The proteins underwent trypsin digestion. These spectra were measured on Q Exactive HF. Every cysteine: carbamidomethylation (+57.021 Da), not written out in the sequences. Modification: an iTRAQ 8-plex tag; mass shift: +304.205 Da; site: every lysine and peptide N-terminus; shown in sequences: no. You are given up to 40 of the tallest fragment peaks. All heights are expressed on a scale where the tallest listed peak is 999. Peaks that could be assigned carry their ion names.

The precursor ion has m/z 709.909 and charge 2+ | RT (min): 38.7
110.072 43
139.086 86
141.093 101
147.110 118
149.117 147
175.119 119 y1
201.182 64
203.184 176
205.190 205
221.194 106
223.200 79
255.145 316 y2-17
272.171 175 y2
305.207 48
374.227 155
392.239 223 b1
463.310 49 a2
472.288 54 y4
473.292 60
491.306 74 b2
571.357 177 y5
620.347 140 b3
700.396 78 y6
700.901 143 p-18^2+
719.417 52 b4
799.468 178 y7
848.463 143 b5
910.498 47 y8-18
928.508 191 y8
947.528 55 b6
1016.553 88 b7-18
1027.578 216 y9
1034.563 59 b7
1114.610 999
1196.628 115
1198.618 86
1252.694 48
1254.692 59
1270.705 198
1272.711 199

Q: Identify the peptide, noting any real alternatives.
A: SVEVEVSLPR
Confidence: 99%

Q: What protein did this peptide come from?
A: Serpin 3 (A0A0A0U6U7), residues 296 to 305 (shared; other genes: 1).